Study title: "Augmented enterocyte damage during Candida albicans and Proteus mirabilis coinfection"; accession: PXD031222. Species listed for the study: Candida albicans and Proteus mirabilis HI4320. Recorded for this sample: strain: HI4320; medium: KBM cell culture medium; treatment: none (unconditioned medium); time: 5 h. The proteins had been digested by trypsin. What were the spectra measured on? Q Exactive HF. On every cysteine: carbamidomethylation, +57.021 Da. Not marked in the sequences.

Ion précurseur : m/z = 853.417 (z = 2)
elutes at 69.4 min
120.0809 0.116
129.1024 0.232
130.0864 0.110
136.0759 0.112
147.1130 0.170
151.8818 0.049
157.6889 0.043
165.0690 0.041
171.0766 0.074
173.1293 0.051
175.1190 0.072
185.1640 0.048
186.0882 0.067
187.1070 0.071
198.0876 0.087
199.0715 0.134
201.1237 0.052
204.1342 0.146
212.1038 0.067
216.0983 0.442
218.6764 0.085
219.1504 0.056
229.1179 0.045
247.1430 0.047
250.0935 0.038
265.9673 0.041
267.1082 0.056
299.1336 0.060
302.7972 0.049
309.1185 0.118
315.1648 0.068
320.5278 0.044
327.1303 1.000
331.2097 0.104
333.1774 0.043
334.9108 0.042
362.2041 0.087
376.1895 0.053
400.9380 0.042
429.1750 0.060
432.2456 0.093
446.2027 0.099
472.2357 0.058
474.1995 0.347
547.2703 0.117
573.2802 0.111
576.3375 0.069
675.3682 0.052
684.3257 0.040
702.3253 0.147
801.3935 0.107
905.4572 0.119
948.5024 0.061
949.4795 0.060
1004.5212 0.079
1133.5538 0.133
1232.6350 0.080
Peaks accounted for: immonium F at 120.0809, y1-H2O+ at 129.1024, y1-NH3+ at 130.0864, y1+ at 147.1130, a2+ at 171.0766, int(VT-CO) at 173.1293, int(GQ) at 186.0882, y2-NH3+ at 187.1070, b2+ at 199.0715, int(VT) at 201.1237, y2+ at 204.1342, int(FV-CO) at 219.1504, int(VE) at 229.1179, int(FV) at 247.1430, a3+ at 299.1336, b3-H2O+ at 309.1185, y3-H2O+ at 315.1648, b3+ at 327.1303, y3+ at 333.1774, int(FVE) at 376.1895, y4+ at 432.2456, a4+ at 446.2027, b4+ at 474.1995, y5+ at 547.2703, y6+ at 675.3682, y8+ at 905.4572, y9+ at 1004.5212, y11+ at 1232.6350
Call: [Delta:H(2)C(2)]-DGQFVEVTEKDVEGK - fairly high
Matched intensity: 61%; Backbone bonds with an ion: 11 of 14; From protein: Alkyl hydroperoxide reductase C (ahpC, B4ETU3); Neutral mass: 1704.819 Da; Order not shown by the fragments: D1-G2, V5-E6, T8-E9